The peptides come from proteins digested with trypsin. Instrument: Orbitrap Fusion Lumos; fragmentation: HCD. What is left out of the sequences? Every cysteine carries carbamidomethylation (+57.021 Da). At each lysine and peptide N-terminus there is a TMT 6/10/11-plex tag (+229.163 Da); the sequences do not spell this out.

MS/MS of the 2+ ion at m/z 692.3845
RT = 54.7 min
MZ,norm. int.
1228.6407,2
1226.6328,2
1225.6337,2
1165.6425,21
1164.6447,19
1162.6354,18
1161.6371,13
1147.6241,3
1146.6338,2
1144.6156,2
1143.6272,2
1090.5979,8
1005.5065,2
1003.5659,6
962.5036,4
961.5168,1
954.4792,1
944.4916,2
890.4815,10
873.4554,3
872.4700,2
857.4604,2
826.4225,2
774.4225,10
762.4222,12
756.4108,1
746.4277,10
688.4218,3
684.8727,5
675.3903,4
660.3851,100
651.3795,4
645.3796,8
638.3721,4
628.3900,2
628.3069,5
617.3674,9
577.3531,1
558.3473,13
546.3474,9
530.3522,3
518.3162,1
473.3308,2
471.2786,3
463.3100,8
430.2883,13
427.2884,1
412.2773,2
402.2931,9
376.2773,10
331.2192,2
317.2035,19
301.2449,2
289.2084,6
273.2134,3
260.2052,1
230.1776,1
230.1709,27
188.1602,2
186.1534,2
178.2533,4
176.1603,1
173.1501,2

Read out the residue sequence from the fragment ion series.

Neutral precursor mass: 1382.754 Da, from m/z 692.3845 at charge 2+.

Take water plus a proton (19.018) as the start and read the y series from the C-terminus:
y1 376.2773: +357.2595 = K(+229.16)
y2 463.3100: +87.0327 = S
y(n) 826.4225: +363.1125 = an unassigned stretch
y(n) 954.4792: +128.0567 = Q
How far from the last y ion to MH+? 429.28 = a gap that fits L/I + S, or T + V, after taking off the terminal +229.16 (order open)

b fragments, read from the N-terminus, starting with one proton (1.007):
b1 317.2035: +316.1962 = S with the terminal +229.16
b2 430.2883: +113.0848 = L/I
b3 558.3473: +128.0590 = Q
b4 645.3796: +87.0323 = S
b5 774.4225: +129.0429 = E
The whole peptide (MH+ - H2O) lies 591.33 above the last b ion, matching an unassigned stretch

Given the precursor mass, the b ion at 774.4225 and the y ion at 463.3100 break bonds that are 147.04 apart: M(+15.99)

The spectrum matches SIQSEM[Oxidation]SK, whose calculated mass is 1382.748 Da. These steps cannot tell L from I.

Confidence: almost certain
Labelled peaks: 376.2773 (y1); 463.3100 (y2); 826.4225 (y5); 954.4792 (y6); 317.2035 (b1); 430.2883 (b2); 558.3473 (b3); 645.3796 (b4); 774.4225 (b5); 546.3474 (y3-CH4SO); 675.3903 (y4-CH4SO); 762.4222 (y5-CH4SO); 890.4815 (y6-CH4SO); 1003.5659 (y7-CH4SO); 412.2773 (b2-H2O); 756.4108 (b5-H2O); 857.4604 (b6-CH4SO); 944.4916 (b7-CH4SO); 289.2084 (a1); 402.2931 (a2); 530.3522 (a3); 746.4277 (a5); 660.3851 (prec-CH4SO++); 230.1709 (tag ion)